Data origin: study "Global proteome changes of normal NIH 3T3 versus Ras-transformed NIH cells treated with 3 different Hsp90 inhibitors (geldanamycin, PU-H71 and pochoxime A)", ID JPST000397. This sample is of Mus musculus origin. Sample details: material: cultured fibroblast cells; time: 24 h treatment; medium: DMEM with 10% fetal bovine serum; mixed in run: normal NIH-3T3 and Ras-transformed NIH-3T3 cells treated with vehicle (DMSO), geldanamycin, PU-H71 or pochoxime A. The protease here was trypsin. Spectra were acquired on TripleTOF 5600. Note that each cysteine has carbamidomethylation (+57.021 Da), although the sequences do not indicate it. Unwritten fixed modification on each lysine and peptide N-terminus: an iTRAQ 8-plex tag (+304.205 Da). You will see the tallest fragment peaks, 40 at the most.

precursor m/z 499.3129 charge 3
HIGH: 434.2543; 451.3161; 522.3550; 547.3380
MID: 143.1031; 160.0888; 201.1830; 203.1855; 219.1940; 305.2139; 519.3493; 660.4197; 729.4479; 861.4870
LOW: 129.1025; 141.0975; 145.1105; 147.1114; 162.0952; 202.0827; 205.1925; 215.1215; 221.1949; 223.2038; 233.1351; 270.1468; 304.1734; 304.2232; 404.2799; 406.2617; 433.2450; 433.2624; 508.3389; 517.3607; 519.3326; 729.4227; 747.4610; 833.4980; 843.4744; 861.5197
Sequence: EIISNLAK
Probability correct: 99%
Modifications: only the fixed ones; Chemical formula: C53[13C]14H118N16[15N]2O19; Theoretical neutral mass: 1494.9231 Da; Mass error: -4.2 ppm; Intensity explained: 65%; Cleavages seen: 7 of 7; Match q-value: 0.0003; Observed mass: 1494.917 Da; Residues whose order the peaks leave open: none
Ion assignments:
202.0827 internal-SN
305.2139 whole tag
406.2617 a1
434.2543 b1
451.3161 y1
519.3493 a2
522.3550 y2
547.3380 b2
660.4197 b3
729.4479 b4-H2O
747.4610 b4
833.4980 a5
843.4744 b5-H2O
861.4870 b5